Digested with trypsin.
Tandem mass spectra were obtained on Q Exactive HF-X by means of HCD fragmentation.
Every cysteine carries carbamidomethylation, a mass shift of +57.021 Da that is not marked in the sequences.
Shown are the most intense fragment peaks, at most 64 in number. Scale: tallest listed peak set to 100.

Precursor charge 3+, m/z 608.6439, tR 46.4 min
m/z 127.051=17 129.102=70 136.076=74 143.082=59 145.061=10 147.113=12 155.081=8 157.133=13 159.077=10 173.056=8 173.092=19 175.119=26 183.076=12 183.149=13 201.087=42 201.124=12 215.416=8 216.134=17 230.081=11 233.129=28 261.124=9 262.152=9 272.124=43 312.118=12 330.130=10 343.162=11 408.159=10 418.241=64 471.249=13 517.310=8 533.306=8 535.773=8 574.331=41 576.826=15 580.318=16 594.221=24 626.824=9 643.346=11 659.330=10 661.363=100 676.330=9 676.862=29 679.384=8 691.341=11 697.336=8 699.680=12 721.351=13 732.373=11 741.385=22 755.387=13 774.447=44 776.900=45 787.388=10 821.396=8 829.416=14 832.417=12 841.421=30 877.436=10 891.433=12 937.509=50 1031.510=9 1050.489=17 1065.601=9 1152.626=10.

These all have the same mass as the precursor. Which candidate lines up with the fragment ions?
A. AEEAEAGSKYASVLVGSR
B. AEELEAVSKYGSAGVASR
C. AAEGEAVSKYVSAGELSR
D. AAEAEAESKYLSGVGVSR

D.

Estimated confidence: 0.99
Fragment ions: y1 175.119, y2 262.152, y4 418.241, y5 517.310, y6 574.331, y7 661.363, y8 774.447, y9 937.509, y10 1065.601, y10^2+ 533.306, y11^2+ 576.826, y13^2+ 676.862, y14^2+ 741.385, y15^2+ 776.900, y16^2+ 841.421, b2 143.082, b3 272.124, b4 343.162, y7-H2O 643.346, y14-H2O^2+ 732.373, y16-H2O^2+ 832.417, internal SG-H2O 127.051, internal SG 145.061, internal AE-CO 173.092, internal AE-H2O 183.076, internal AE 201.087, internal LS 201.124, internal SK 216.134, internal EAE-H2O 312.118, internal EAE 330.130, immonium Y 136.076